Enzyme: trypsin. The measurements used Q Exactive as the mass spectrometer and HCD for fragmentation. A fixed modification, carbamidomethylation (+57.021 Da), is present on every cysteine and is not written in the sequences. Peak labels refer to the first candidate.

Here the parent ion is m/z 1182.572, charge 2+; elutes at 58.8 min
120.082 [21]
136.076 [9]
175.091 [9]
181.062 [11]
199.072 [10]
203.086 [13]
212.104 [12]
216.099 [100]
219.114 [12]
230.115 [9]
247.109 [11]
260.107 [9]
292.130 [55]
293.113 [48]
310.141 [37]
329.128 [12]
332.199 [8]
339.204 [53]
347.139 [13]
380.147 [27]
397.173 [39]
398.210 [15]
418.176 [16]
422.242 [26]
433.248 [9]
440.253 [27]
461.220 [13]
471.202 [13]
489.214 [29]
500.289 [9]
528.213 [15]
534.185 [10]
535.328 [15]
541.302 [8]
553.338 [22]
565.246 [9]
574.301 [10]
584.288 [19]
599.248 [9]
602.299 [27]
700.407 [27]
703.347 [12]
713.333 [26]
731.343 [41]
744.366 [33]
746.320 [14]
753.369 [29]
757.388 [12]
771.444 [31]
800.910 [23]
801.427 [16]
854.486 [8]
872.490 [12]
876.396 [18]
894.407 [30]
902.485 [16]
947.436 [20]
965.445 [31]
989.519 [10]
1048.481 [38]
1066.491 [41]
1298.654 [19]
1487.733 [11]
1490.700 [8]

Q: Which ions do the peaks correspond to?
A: [(120.082, "imm. F"), (136.076, "imm. Y"), (175.091, "int(AM-CO)"), (203.086, "int(AM)"), (212.104, "b3-H2O"), (216.099, "int(SQ)"), (219.114, "int(FA)"), (230.115, "b3"), (260.107, "int(CV)"), (292.130, "y2-H2O"), (293.113, "y2-NH3"), (310.141, "y2"), (329.128, "int(MSQ-H2O)"), (332.199, "int(LFA)"), (339.204, "int(PLQ)"), (347.139, "int(MSQ)"), (380.147, "y3-NH3"), (397.173, "y3"), (418.176, "int(GTCV)"), (433.248, "int(TLFA)"), (440.253, "int(TPLQ)"), (461.220, "a5"), (471.202, "b5-H2O"), (489.214, "b5"), (528.213, "y4"), (553.338, "int(PLQTL)"), (574.301, "a6"), (584.288, "b6-H2O"), (599.248, "y5"), (602.299, "b6"), (700.407, "int(PLQTLF)"), (703.347, "a7"), (713.333, "b7-H2O"), (731.343, "b7"), (746.320, "y6"), (876.396, "b8-H2O"), (894.407, "b8"), (947.436, "b9-H2O"), (965.445, "b9"), (1048.481, "b10-H2O"), (1066.491, "b10"), (1298.654, "y11"), (1487.733, "b14-H2O")]

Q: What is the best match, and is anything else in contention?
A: AGTCVLEYATPLQTLFAMSQY
Certainty: confident

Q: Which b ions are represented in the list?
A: b3, b5, b6, b7, b8, b9 and b10.

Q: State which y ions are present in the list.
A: y2, y3, y4, y5, y6 and y11.

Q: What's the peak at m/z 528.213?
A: m/z 528.213 is due to y4, that is, the last 4 residues (MSQY), charge 1+.

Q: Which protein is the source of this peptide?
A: Stimulator of interferon genes protein (STING1, Q86WV6), residues 254 to 274.